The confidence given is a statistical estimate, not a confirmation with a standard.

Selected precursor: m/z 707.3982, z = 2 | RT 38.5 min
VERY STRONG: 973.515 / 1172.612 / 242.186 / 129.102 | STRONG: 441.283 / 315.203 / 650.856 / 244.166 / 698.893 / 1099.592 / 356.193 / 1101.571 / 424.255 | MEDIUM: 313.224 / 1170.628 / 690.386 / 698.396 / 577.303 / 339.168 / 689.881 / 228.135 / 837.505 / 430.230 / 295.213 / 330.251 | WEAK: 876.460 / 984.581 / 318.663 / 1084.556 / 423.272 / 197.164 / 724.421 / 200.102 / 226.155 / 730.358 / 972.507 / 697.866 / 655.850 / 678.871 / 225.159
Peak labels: 129.102: y1-H2O; 200.102: internal-AQ; 225.159: b2-NH3; 226.155: y2-H2O; 242.186: b2; 244.166: y2; 295.213: b3-H2O; 313.224: b3; 315.203: y3; 423.272: b4-H2O; 424.255: b4-NH3; 430.230: y4; 441.283: b4; 577.303: y5; 650.856: y11²⁺; 690.386: y6; 698.396: precursor-H2O²⁺; 698.893: precursor-NH3²⁺; 724.421: b6; 730.358: internal-PWLFDA; 837.505: b7; 876.460: y7; 973.515: y8; 984.581: b8; 1084.556: y9-NH3; 1099.592: b9; 1101.571: y9; 1170.628: b10; 1172.612: y10
Ranked matches: {"LKAQPWLFDAPK": 0.99}
Explained intensity: 90%
Neutral mass: 1412.782 Da

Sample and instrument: Sample conditions: run type: standard. Fragmentation method: HCD. The sample consists of synthetic peptides.